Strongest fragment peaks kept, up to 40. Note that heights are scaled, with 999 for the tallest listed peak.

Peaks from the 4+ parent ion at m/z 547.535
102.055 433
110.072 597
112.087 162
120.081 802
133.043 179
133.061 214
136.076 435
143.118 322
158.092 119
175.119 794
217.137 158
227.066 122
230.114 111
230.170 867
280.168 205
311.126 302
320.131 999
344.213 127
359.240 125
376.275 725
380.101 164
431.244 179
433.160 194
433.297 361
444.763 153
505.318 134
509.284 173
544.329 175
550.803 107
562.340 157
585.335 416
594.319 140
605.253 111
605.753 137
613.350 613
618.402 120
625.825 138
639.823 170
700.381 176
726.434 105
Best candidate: [TMT6plex]-ADDK[TMT6plex]ETC[Carbamidomethyl]FAEEGK[TMT6plex]
Probability: 0.99
Lower-ranked matches: none close
Modifications: a TMT 6/10/11-plex tag on the N-terminus, a TMT 6/10/11-plex tag on K4, carbamidomethylation on C7 and a TMT 6/10/11-plex tag on K13
Formula: C85[13C]12H154N19[15N]3O32S
Monoisotopic mass: 2186.1134 Da
Bond coverage: 6 of 12
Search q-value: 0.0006
Order not fixed by the main ion series: A1-K4, T6-C7, F8-E10
Identified fragments: imm E (102.055); imm F (120.081); imm C(cam) (133.043); whole tag (230.170); y1 (376.275); y2 (433.297); b4 2+ (444.763); b5 2+ (509.284); y3-H2O (544.329); b6-H2O 2+ (550.803); y3 (562.340); b7 2+ (639.823)

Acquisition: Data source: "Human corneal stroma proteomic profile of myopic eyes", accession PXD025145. Origin (species): Homo sapiens. Sample details: run type: fraction series; material: corneal stroma tissue (surgical lenticule); clinical group: myopia; tmt channels: low myopia (3 pools) and high myopia (3 pools); fraction: fraction 2. Peptides were produced with trypsin as the protease. Precursors were fragmented using HCD; instrument: Q Exactive.